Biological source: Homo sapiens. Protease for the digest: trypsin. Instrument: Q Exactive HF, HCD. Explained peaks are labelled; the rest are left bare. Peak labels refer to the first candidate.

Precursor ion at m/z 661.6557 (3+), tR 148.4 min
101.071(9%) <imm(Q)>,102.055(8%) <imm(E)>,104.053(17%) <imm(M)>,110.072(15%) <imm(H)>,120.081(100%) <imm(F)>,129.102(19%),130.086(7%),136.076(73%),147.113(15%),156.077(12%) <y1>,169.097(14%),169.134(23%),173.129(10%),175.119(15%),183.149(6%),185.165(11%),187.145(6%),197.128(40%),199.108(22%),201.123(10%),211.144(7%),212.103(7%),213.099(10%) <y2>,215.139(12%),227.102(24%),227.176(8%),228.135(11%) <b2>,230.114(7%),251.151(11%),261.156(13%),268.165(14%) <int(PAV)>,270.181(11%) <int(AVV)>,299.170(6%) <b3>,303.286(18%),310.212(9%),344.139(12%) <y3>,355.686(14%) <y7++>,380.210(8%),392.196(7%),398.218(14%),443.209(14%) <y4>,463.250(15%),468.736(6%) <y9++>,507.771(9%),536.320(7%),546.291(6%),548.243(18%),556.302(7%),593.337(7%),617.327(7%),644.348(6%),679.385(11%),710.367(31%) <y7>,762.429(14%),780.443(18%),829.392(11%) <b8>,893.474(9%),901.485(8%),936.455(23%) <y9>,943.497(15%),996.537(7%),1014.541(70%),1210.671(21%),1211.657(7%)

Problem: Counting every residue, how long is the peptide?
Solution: It has 19 residues.

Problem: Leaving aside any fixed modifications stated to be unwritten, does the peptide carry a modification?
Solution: The answer is no.

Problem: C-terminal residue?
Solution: H, that is, histidine.

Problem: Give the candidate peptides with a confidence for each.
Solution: VQALNDMGFAPEPAVVMGH (prob. 99%)

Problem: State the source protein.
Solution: Neuronal cell adhesion molecule (NRCAM, Q92823), residues 821 to 839.

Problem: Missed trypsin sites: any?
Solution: Missed sites: 0.